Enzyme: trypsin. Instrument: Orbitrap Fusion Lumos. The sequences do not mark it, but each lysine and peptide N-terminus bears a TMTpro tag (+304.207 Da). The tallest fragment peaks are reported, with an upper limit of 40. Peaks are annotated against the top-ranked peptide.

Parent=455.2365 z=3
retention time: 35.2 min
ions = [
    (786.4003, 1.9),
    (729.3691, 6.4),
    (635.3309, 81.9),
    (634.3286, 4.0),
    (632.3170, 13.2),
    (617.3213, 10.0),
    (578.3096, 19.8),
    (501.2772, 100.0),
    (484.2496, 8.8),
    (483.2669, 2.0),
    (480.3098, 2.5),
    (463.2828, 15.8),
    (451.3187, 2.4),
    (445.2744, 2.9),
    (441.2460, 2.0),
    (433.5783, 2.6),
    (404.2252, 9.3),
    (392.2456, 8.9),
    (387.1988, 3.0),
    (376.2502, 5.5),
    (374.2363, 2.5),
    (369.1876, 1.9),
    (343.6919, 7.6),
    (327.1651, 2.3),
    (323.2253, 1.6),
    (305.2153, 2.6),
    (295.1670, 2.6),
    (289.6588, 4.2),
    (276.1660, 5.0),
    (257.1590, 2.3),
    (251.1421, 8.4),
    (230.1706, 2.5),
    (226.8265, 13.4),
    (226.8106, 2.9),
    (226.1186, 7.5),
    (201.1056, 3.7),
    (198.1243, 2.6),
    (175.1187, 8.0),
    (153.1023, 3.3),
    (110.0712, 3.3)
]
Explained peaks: 501.2772 is y4; 635.3309 is b4; 578.3096 is b3; 463.2828 is b2; 632.3170 is y5; 617.3213 is b4-H2O; 404.2252 is y3; 392.2456 is b1; 484.2496 is y4-NH3; 251.1421 is y4^2; 175.1187 is y1; 226.1186 is int(PQ); 729.3691 is y6; 276.1660 is y2; 387.1988 is y3-NH3; 445.2744 is b2-H2O; 305.2153 is intact tag; 198.1243 is int(PQ-CO); 327.1651 is int(PQT); 483.2669 is y4-H2O
Interpretation: SADGPMPQTR
How sure: 0.99
Modified residues: only the fixed ones | Monoisotopic mass: 1362.6886 Da | Precursor error: -0.7 ppm | Share of listed intensity explained: 81% | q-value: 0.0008 | Protein: Elongation factor Tu (tuf, Q6MJ00) | Position in protein: 108-117 | Neutral mass: 1362.688 Da | Residues the ladder does not order: none